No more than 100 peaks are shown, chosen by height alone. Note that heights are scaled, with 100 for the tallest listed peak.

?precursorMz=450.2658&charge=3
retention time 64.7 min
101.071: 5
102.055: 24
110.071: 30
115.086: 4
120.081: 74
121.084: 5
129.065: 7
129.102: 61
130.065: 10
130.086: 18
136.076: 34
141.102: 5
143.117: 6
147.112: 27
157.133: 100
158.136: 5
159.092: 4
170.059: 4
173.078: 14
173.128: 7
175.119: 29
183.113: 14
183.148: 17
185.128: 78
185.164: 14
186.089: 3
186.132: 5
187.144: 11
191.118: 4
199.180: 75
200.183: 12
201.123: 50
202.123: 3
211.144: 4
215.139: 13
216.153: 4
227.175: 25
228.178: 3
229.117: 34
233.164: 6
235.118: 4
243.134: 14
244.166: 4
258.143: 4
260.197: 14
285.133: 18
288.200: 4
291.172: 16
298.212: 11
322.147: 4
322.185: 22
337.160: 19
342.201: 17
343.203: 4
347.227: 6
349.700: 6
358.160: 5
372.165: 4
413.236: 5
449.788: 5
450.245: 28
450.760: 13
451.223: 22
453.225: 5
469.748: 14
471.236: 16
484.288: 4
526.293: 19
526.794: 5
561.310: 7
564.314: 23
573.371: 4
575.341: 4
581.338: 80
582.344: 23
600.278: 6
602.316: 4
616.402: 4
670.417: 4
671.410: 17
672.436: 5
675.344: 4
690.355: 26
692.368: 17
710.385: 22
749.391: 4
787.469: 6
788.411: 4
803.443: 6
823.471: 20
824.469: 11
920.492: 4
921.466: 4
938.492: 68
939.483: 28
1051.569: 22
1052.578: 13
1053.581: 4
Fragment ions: 147.112 (y1), 260.197 (y2), 347.227 (y3), 484.288 (y4), 581.338 (y5), 291.172 (y5²⁺), 710.385 (y6), 823.471 (y7), 938.492 (y8), 469.748 (y8²⁺), 1051.569 (y9), 526.293 (y9²⁺), 185.128 (b2), 298.212 (b3), 129.102 (y1-H2O), 130.086 (y1-NH3), 564.314 (y5-NH3), 692.368 (y6-H2O), 920.492 (y8-H2O), 921.466 (y8-NH3), 157.133 (a2), 173.128 (SL-CO internal), 183.113 (SL-H2O internal), 199.180 (IL-CO internal), 201.123 (SL internal), 215.139 (IE-CO internal), 227.175 (IL internal), 229.117 (LD internal), 235.118 (PH internal), 243.134 (IE internal), 322.147 (PHS internal), 342.201 (ILD internal), 358.160 (DIE internal), 413.236 (AILD internal), 102.055 (immonium E), 110.071 (immonium H), 158.136 (a2+i), 186.132 (b2+i), 200.183 (IL-CO internal+i), 228.178 (IL internal+i), 343.203 (ILD internal+i), 526.794 (y9²⁺+i), 582.344 (y5+i), 824.469 (y7+i), 1052.578 (y9+i), 1053.581 (y9+2i)
Matches:
1) LAILDIEPHSLK, 0.99
Modified residues: none; Formula: C62H105N15O18; Calculated monoisotopic mass: 1347.7762 Da; Mass error: -0.5 ppm; Bonds covered: 10 of 11; Measured neutral mass: 1347.776 Da; Order not fixed by the main ion series: L1-A2

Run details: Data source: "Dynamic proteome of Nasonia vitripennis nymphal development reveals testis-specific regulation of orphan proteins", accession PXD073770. Species of origin: Nasonia vitripennis. Digestion enzyme: trypsin. Acquired on Q Exactive HF.